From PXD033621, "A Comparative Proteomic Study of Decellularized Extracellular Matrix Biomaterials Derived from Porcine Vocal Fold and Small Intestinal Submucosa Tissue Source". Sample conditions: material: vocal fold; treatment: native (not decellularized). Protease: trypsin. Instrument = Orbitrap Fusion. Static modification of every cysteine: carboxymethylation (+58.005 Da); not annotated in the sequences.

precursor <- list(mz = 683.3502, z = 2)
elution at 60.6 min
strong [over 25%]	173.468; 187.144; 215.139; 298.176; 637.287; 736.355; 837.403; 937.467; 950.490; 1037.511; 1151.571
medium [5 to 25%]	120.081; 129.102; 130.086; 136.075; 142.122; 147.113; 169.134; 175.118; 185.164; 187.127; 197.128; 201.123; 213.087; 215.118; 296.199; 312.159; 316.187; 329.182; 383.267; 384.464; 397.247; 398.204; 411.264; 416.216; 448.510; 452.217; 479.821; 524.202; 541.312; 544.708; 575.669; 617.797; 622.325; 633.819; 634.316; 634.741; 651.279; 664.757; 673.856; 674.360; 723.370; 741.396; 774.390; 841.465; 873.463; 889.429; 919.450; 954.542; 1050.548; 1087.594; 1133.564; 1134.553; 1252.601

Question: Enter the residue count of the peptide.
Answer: Its length is 12 residues.

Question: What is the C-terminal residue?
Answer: Lysine, i.e. K.

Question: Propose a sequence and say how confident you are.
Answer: ITNSLTVLCSEK
Confidence in the match: 99%

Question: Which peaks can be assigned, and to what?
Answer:
y1-H2O: 129.10
y1-NH3: 130.09
y1: 147.11
a2: 187.14
b2-H2O: 197.13
int SL: 201.12
b2: 215.14
b3-NH3: 312.16
b3: 329.18
b4-H2O: 398.20
b4: 416.22
y4: 524.20
y11-H2O^2: 617.80
y5: 637.29
y6: 736.36
y7: 837.40
y8: 950.49
y9: 1037.51
y10: 1151.57
y11: 1252.60